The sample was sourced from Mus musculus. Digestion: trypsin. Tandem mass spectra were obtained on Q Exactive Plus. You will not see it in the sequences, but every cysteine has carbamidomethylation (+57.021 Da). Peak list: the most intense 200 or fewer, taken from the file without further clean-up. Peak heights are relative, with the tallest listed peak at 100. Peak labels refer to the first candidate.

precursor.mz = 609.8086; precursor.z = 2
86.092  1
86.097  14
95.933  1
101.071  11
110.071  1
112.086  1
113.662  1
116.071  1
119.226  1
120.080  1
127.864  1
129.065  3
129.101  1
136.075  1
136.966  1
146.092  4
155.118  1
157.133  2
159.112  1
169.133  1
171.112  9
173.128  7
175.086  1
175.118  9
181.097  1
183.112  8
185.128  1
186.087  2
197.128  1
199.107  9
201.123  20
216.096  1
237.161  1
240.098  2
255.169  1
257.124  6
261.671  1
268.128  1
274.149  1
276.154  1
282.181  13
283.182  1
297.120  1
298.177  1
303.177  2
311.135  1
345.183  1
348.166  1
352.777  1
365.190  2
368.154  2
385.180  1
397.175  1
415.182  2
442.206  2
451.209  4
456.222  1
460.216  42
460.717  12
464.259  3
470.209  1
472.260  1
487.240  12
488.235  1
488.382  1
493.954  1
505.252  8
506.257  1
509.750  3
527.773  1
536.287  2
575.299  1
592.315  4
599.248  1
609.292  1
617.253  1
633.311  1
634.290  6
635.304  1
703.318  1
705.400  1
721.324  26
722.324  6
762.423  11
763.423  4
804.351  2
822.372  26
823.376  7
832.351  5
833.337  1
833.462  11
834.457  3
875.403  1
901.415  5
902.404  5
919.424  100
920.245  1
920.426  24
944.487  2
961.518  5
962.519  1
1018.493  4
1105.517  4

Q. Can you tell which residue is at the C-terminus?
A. Arginine [R].

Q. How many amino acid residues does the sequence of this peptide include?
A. Peptide length = 10 residues.

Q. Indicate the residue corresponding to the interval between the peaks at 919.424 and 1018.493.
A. Observed difference: 99.069. Matching residue: valine (V). Residue mass: 99.068.

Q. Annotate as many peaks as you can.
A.
- 86.097: imm L/I
- 101.071: imm Q
- 112.086: imm R-NH3
- 169.133: int. VP-CO
- 171.112: int. PT-CO
- 173.128: a2
- 175.118: y1
- 181.097: int. PT-H2O
- 183.112: b2-H2O
- 197.128: int. VP
- 199.107: int. PT
- 201.123: b2
- 282.181: b3-H2O
- 283.182: b3-H2O isotope
- 298.177: int. VPT
- 303.177: y2
- 415.182: int. PTSE
- 451.209: y7-H2O++
- 460.216: y7++
- 460.717: y7++ isotope
- 487.240: y3-H2O
- 505.252: y3
- 506.257: y3 isotope
- 509.750: y8++
- 617.253: int. PTSEW(ox)
- 634.290: y4
- 703.318: y5-H2O
- 721.324: y5
- 722.324: y5 isotope
- 822.372: y6
- 823.376: y6 isotope
- 901.415: y7-H2O
- 902.404: y7-NH3
- 919.424: y7
- 920.426: y7 isotope
- 1018.493: y8
- 1105.517: y9

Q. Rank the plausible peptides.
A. LSVPTSEW(ox)QR
Est. probability: 0.90
Alternatives: none close

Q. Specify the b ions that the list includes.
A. b2.

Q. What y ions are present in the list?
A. y1, y2, y3, y4, y5, y6, y7, y8 and y9.